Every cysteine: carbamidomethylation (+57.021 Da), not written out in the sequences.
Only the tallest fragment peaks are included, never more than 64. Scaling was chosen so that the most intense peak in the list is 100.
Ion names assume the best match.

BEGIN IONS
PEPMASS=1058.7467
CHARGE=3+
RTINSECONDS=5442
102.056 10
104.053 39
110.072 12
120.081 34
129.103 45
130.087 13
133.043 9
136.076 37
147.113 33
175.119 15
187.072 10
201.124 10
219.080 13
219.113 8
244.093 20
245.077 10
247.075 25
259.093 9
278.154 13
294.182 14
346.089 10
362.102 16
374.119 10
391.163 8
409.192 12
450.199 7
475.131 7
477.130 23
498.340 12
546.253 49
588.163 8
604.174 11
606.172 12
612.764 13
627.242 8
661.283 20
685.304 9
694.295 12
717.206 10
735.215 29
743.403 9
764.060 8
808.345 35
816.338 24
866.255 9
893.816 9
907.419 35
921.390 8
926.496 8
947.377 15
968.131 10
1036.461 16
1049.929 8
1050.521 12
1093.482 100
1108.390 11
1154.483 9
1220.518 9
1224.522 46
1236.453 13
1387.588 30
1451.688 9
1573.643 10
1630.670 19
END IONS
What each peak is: {"y1+ +K": 147.11, "y2+ +M": 278.15, "y3+ +M": 409.19, "y4+ +H": 546.25, "y5+ +D": 661.28, "y6+ +F": 808.35, "y7+ +V": 907.42, "y8+ +E": 1036.46, "y9+ +G": 1093.48, "y10+ +M": 1224.52, "y10++": 612.76, "y11+ +Y": 1387.59, "y11++": 694.30, "y13+ +GE": 1573.64, "y14+ +G": 1630.67, "y19++": 1154.48, "b2+ +MD": 247.08, "b3+ +D": 362.10, "b4+ +D": 477.13, "b5+ +E": 606.17, "b6+ +E": 735.22, "b7+ +M": 866.26, "b9+ +KN": 1108.39, "b10+ +Q": 1236.45, "b15++": 893.82, "y1-H2O+": 129.10, "y1-NH3+": 130.09, "b5-H2O+": 588.16, "b6-H2O+": 717.21, "a2+": 219.08, "int(GE)": 187.07, "int(GGE)": 244.09, "int(DE)": 245.08, "int(EE)": 259.09, "int(DDD)": 346.09, "int(DEE)": 374.12, "int(FGGE)": 391.16, "int(DDDE)": 475.13, "E immonium": 102.06, "M immonium": 104.05, "H immonium": 110.07, "F immonium": 120.08, "C(cam) immonium": 133.04, "Y immonium": 136.08}
Potential peptides:
1. MDDDEEMKNQCFGGEYMGEVFDHMMK via the M+1 peak: good
Calculated monoisotopic mass: 3172.2051 Da
Backbone bonds with an ion: 21 of 25
Neutral mass: 3173.218 Da (M+1 peak)
Order not fixed by the main ion series: M1-D2, K8-N9, C11-F12, G14-E15

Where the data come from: Sample origin: Homo sapiens. Experimental condition: material: bladder tissue; method: LC-MS/MS, Q Exactive HF. The peptides come from proteins digested with trypsin. For these spectra the fragmentation method was HCD.